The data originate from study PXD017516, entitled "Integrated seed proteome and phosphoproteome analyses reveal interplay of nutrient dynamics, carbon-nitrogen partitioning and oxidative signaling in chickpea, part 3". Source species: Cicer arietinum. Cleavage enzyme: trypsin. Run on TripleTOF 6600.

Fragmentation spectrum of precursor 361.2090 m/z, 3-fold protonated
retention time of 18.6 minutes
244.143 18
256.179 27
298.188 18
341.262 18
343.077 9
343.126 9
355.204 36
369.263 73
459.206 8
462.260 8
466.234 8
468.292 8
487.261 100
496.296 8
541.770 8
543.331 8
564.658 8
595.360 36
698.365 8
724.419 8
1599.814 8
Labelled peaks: 487.261 is y4 | 256.179 is b2 +VR | 369.263 is b3 +I | 595.360 is b5 +PE | 341.262 is a3 | 355.204 is prec-H2O^3
Putative peptide: VRIPEPTNR (0.90)
Modifications: none | Share of listed intensity explained: 68% | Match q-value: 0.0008 | Protein match: Ubiquitin carboxyl-terminal hydrolase (LOC101496028, A0A1S2XFT2) | Species: Cicer arietinum | Observed mass: 1080.605 Da | Order not fixed by the main ion series: V1-R2, P4-E5, P6-R9